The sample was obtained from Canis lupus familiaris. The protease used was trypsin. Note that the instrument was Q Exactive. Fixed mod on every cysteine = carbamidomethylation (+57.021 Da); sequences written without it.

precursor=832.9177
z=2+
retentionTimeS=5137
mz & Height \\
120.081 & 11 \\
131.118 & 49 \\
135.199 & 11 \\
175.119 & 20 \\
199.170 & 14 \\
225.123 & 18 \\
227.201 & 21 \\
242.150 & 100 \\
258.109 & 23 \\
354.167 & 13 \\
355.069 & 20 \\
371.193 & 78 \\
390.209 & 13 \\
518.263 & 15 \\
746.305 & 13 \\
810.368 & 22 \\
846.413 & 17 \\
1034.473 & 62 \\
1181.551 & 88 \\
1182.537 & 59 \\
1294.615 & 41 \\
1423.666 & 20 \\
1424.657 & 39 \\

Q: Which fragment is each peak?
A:
y1 +R 175.119
y3 +QS 390.209
y4 +Q 518.263
y7 +AQE 846.413
y9 +ST 1034.473
y10 +F 1181.551
y11 +I 1294.615
y12 +E 1423.666
b2 +LQ 242.150
b3 +E 371.193
b2-NH3 225.123
b3-NH3 354.167
int(QE) 258.109
immonium F 120.081

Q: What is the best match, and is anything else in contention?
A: LQEIFSTAQEQQSR
Confidence: very high
Next best: none

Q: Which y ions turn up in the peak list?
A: y1, y3, y4, y7, y9, y10, y11 and y12.

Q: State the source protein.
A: Apolipoprotein B (APOB, A0A8I3S4D1), residues 421 to 434; number of other genes with the same peptide: 1.

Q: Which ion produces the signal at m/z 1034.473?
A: The peak at m/z 1034.473 belongs to y9, i.e. the last 9 residues (STAQEQQSR), charge 1+.